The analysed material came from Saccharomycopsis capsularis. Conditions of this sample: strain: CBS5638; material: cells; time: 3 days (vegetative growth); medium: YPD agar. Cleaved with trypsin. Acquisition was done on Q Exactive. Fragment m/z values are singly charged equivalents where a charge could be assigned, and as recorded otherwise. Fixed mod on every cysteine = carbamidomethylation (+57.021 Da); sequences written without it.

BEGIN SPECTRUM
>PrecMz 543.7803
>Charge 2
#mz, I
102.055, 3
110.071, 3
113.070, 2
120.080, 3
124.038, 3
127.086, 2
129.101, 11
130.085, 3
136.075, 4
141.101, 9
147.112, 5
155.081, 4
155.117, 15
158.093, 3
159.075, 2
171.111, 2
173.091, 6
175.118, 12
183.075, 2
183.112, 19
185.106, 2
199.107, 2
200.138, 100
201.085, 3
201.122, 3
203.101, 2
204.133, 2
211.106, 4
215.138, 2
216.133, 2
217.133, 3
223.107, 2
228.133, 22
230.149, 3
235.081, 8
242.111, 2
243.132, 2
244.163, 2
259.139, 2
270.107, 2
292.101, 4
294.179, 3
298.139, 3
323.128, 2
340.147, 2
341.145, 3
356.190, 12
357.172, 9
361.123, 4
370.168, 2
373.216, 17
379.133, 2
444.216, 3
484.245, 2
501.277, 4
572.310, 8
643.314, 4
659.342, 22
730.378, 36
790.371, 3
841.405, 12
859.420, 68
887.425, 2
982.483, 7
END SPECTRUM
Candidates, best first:
  NIEASAQPTR [very high]
Modified residues: none; Calculated monoisotopic mass: 1085.5465 Da; Mass error: -0.4 ppm; Matched intensity: 69%; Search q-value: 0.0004; Protein: Sphingolipid long chain base-responsive protein PIL1 (DASC09_023700, A0AAV5QL15); Position in protein: 136-145; Measured neutral mass: 1085.546 Da
Annotated peaks:
| m/z | ion |
|---|---|
| 102.055 | imm. E |
| 158.093 | y1-NH3 |
| 159.075 | int. AS |
| 171.111 | int. PT-CO |
| 173.091 | int. EA-CO |
| 175.118 | y1 |
| 183.075 | int. EA-H2O |
| 199.107 | int. PT |
| 200.138 | a2 |
| 201.085 | int. EA |
| 211.106 | b2-NH3 |
| 215.138 | int. IE-CO |
| 228.133 | b2 |
| 243.132 | int. IE |
| 259.139 | y2-NH3 |
| 340.147 | b3-NH3 |
| 356.190 | y3-NH3 |
| 357.172 | b3 |
| 373.216 | y3 |
| 484.245 | y4-NH3 |
| 501.277 | y4 |
| 572.310 | y5 |
| 659.342 | y6 |
| 730.378 | y7 |
| 841.405 | y8-H2O |
| 859.420 | y8 |